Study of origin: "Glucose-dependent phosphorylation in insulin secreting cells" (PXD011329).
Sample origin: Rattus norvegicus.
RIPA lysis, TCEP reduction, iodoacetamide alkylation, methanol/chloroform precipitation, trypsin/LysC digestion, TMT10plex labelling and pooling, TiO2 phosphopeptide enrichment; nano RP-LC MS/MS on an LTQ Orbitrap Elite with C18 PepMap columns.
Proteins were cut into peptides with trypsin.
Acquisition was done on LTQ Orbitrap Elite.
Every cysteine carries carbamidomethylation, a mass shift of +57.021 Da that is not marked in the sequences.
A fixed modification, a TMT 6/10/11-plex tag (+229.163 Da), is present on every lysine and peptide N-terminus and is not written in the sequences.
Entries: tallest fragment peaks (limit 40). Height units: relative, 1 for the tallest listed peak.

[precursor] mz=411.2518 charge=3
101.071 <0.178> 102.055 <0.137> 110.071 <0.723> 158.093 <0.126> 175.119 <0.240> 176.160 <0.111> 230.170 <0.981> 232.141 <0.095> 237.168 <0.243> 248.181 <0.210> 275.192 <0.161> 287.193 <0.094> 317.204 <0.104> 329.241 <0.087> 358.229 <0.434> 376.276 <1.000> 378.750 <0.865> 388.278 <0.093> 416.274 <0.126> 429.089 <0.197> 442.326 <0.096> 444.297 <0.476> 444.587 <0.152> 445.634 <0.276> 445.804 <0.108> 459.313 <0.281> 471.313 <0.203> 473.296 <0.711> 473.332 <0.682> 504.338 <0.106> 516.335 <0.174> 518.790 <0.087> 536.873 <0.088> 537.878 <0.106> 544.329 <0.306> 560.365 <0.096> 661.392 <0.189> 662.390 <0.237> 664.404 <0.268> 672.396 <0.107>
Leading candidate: SVGAQSPK
Match probability: 99%
PTMs: only the fixed ones | Molecular formula: C48[13C]8H96N12[15N]2O16 | Calculated monoisotopic mass: 1230.7338 Da | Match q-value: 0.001 | From protein: Nucleolar and coiled-body phosphoprotein 1 (Nolc1, P41777)
Fragment matches:
376.276,y1
230.170,intact tag
473.296,b3
473.332,y2
544.329,b4
237.168,y2++
101.071,Imm-Q
516.335,a4
416.274,b2
672.396,b5
317.204,b1
560.365,y3
388.278,a2